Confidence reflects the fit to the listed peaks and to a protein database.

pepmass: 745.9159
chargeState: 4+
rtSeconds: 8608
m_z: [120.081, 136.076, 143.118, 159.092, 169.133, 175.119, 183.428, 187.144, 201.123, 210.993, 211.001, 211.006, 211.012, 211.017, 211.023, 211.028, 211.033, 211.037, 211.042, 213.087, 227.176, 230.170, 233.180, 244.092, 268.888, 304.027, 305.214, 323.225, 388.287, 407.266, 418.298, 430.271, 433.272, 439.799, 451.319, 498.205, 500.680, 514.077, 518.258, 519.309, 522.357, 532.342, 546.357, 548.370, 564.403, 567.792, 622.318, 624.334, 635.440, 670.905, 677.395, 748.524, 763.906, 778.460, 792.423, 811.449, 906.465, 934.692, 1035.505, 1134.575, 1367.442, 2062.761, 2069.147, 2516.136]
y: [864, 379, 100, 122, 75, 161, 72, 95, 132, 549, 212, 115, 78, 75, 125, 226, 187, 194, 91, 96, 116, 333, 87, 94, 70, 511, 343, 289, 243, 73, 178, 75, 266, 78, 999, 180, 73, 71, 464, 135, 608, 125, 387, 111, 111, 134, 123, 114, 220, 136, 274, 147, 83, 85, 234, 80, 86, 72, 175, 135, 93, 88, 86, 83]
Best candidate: [+304.2071]-QLMDNEVLMAFTSYATIILAK[+304.2071] (confidence 0.99)
Modifications: a TMTpro tag on the N-terminus and a TMTpro tag on K21; Chemical formula: C123[13C]14H224N26[15N]4O38S2; Precursor error: +1.2 ppm; Explained intensity: 41%; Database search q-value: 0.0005; Taxon: Rattus norvegicus; Order not fixed by the main ion series: L8-I17
Peak annotations:
ion	m/z
F immonium	120.081
Y immonium	136.076
whole tag	305.214
b1+	433.272
y1+	451.319
y2+	522.357
b2+	546.357
y3+	635.440
b3+	677.395
y4+	748.524
b4+	792.423
b5+	906.465
b6+	1035.505
b7+	1134.575

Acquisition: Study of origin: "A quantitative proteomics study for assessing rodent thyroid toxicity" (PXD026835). The sample was taken from Rattus norvegicus. The sample: strain: Wistar (RjHan:WI), male; material: liver; fraction: 2. The digesting enzyme was trypsin. Note that the data were acquired on Q Exactive HF with HCD fragmentation.